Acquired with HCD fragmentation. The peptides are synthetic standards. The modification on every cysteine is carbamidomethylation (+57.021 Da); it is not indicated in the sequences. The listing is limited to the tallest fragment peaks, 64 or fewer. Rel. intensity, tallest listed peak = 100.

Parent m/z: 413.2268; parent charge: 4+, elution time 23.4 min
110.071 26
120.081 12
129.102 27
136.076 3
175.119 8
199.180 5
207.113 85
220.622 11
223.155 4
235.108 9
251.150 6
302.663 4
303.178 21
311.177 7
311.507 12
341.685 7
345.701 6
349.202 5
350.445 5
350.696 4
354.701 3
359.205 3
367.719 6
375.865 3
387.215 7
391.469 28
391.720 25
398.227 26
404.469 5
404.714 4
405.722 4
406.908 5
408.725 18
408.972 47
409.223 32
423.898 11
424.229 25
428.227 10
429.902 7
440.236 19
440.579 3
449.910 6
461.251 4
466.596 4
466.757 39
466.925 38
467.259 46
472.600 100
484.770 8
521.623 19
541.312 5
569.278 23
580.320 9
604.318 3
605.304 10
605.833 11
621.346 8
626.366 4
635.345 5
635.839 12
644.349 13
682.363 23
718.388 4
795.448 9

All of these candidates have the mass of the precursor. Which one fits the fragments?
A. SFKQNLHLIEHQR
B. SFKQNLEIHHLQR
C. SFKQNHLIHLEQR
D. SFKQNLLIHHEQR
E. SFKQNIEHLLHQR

A
Tally of matched b and y ions: 26 for A, 15 for B, 18 for C, 17 for D and 18 for E.

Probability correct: 99%
Identified fragments: y1 = 175.119, y2 = 303.178, y3 = 440.236, y3++ = 220.622, y4 = 569.278, y5 = 682.363, y5++ = 341.685, y6 = 795.448, y6++ = 398.227, y7++ = 466.757, y7+++ = 311.507, y8+++ = 349.202, y9++ = 580.320, y9+++ = 387.215, y10++ = 644.349, y10+++ = 429.902, y11+++ = 472.600, y11++++ = 354.701, y12+++ = 521.623, y12++++ = 391.469, b2 = 235.108, b5 = 605.304, b6 = 718.388, b7++ = 428.227, b8++ = 484.770, b9++ = 541.312, b10++ = 605.833, b11+++ = 449.910, y10-H2O++ = 635.345, y10-NH3++ = 635.839, b6-H2O++ = 350.696, a2 = 207.113, parent-H2O++++ = 408.725, parent-NH3++++ = 408.972, int(LH-CO) = 223.155, int(LH) = 251.150, imm H = 110.071, imm F = 120.081, y12++++ 13C = 391.720, parent-NH3++++ 13C = 409.223, y7++ 13C = 467.259